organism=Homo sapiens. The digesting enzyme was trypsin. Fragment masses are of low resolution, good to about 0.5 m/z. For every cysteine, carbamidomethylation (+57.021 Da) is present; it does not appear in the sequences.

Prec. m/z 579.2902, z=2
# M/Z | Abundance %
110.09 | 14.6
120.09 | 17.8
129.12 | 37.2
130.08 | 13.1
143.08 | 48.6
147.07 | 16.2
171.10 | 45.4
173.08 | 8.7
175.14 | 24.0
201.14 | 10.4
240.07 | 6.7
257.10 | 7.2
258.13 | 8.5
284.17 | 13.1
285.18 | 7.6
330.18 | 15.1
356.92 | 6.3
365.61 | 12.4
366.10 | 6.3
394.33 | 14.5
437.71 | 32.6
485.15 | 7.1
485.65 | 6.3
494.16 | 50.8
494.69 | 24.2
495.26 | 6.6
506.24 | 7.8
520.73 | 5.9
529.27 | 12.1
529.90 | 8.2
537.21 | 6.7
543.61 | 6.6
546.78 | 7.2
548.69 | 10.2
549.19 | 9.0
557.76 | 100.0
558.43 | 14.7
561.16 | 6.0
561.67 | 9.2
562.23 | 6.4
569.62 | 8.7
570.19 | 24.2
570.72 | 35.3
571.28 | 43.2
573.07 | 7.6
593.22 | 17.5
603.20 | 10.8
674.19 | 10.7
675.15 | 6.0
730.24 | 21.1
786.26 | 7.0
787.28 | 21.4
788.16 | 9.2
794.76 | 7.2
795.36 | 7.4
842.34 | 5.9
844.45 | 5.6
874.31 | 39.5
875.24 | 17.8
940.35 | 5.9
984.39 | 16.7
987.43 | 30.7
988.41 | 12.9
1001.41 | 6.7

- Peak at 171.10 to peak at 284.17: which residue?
  Taking the difference yields 113.07, in agreement with leucine or isoleucine (L/I), residue mass 113.08.

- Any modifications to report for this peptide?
  None to report.

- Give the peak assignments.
  110.09 Imm-H, 129.12 y1-H2O, 143.08 a2, 147.07 y1, 171.10 b2, 257.10 y2-H2O, 258.13 y2-NH3, 284.17 b3, 365.61 y6 2+, 394.33 y7 2+, 437.71 y8 2+, 485.15 y9-H2O 2+, 494.16 y9 2+, 506.24 y4, 537.21 a6, 570.72 precursor-H2O 2+, 593.22 y5, 730.24 y6, 787.28 y7, 788.16 y7 M+1, 874.31 y8, 875.24 y8 M+1, 987.43 y9, 988.41 y9 M+1

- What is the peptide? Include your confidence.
  AVLSGHSCAQK (99%)

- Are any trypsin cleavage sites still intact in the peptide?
  There are none.